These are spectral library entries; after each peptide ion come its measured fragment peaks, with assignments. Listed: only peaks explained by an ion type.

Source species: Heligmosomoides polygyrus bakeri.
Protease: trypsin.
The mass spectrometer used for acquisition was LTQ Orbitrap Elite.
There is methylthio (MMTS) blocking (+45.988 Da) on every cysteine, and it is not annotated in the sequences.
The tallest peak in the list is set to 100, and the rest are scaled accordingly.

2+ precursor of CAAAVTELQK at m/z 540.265
102.0539 3 Imm-E
122.0078 9 a1
147.1120 28 y1
193.0461 75 a2
214.1194 5 internal-AAA
221.0412 100 b2
292.0785 65 b3
335.1212 6 a4
344.1812 6 internal-TEL
363.1130 26 b4
401.2042 89 internal-AVTE
472.2399 7 internal-TELQ
517.3006 15 y4
618.3464 73 y5
699.4021 4 y6-H2O
717.4150 76 y6
788.4496 68 y7
859.4895 83 y8
930.5203 8 y9
Assignment confidence: high

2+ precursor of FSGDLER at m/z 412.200
102.0541 1 Imm-E
120.0797 100 Imm-F
175.1184 8 y1
207.1123 31 a2
217.0986 2 b2-H2O
235.1075 10 b2
260.0899 2 internal-SGD
287.1355 2 y2-NH3
304.1614 2 y2
403.1942 1 prec-H2O++
417.2456 15 y3
532.2738 4 y4
589.2940 47 y5
658.3146 4 y6-H2O
676.3254 63 y6
Assignment confidence: high

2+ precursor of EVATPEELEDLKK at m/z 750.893
102.0540 2 a1
145.0965 8 internal-AT-CO
147.1113 4 y1
173.0916 9 internal-AT
201.1229 34 a2
211.1076 6 b2-H2O
227.1033 3 internal-PE
229.1179 26 b2
272.1608 1 a3
275.2075 3 y2
282.1446 16 b3-H2O
300.1550 23 b3
373.2086 2 a4
383.1924 17 b4-H2O
388.2921 4 y3
401.2031 14 b4
503.3200 4 y4
541.7907 2 y9-H2O++
550.7957 53 y9++
592.3168 2 y10-H2O++
598.2726 1 internal-PEELE
601.3198 20 y10++
627.8336 8 y11-H2O++
632.3620 3 y5
636.8384 8 y11++
677.3687 1 y12-H2O++
686.3718 2 y12++
713.3011 5 internal-PEELED
741.8886 20 prec-H2O++
745.4461 5 y6
874.4879 6 y7
1003.5297 5 y8
1082.5724 3 y9-H2O
1100.5815 100 y9
1201.6298 14 y10
1254.6531 2 y11-H2O
1272.6680 22 y11
Assignment confidence: high

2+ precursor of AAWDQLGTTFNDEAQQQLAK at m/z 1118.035
143.0807 3 b2
147.1120 8 y1
159.0907 39 Imm-W
218.1495 20 y2
244.0925 11 internal-DQ
258.1248 5 internal-AW
302.1125 22 internal-WD
313.1853 3 internal-QLA
329.1603 15 b3
331.2337 17 y3
357.1764 7 internal-DQL
373.1506 8 internal-AWD
426.1818 3 b4-H2O
430.1719 26 internal-WDQ
444.1876 25 b4
459.2890 17 y4
501.2089 7 internal-AWDQ
544.2527 7 a5
555.2260 7 b5-NH3
572.2468 34 b5
587.3530 20 y5
657.3342 15 a6
668.3083 11 b6-NH3
685.3308 37 b6
698.3831 3 y6-NH3
715.4134 15 y6
742.3525 9 b7
786.4489 18 y7
823.4120 3 y15-H2O++
825.3878 8 b8-H2O
832.4236 4 y15++
843.4008 8 b8
887.4398 8 y16-H2O++
896.4523 7 y16++
915.4907 14 y8
926.4348 9 b9-H2O
944.4477 6 b9
1030.5151 18 y9
1037.9933 8 y18-H2O++
1046.9978 6 y18++
1073.5028 6 b10-H2O
1091.5094 5 b10
1109.0289 13 prec-H2O++
1127.5297 3 y10-NH3
1144.5571 34 y10
1274.5906 3 y11-NH3
1291.6262 41 y11
1374.6598 3 y12-H2O
1392.6741 45 y12
1475.7026 3 y13-H2O
1493.7220 26 y13
1532.7263 15 y14-H2O
1550.7426 100 y14
1645.8031 4 y15-H2O
1663.8260 25 y15
1774.8627 3 y16-NH3
1791.8910 3 y16
1906.9050 3 y17
Assignment confidence: high

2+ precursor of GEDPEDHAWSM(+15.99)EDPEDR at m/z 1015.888
175.1182 15 y1
227.1008 3 internal-PE
290.1451 8 y2
342.1284 7 internal-EDP
516.2409 88 y4
550.2241 5 internal-PEDHA
694.7816 12 y11++
780.2781 20 b7
833.3412 26 y14-CH4SO++
851.3174 26 b8
865.3401 92 y14++
983.8865 100 prec-CH4SO++
994.3802 20 y8
1006.8781 27 prec-H2O++
1037.3947 16 b9
1180.4507 21 y9
1251.4924 19 y10
1388.5521 9 y11
1515.5304 31 b13
Assignment confidence: high

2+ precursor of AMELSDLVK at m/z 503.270
102.0543 2 Imm-E
104.0522 7 Imm-M
147.1123 11 y1
175.0902 100 a2
203.0847 37 b2
229.1183 2 internal-DL
233.0944 6 internal-ME-CO
246.1814 10 y2
261.0905 10 internal-ME
316.1505 10 internal-LSD
332.1279 12 b3
374.1718 1 internal-MEL
429.2355 4 internal-LSDL
445.1935 8 internal-ELSD
458.7416 2 y8-H2O++
467.7502 5 y8++
474.2933 6 y4
561.3254 28 y5
674.4091 41 y6
785.4415 15 y7-H2O
803.4513 95 y7
934.4944 7 y8
Assignment confidence: high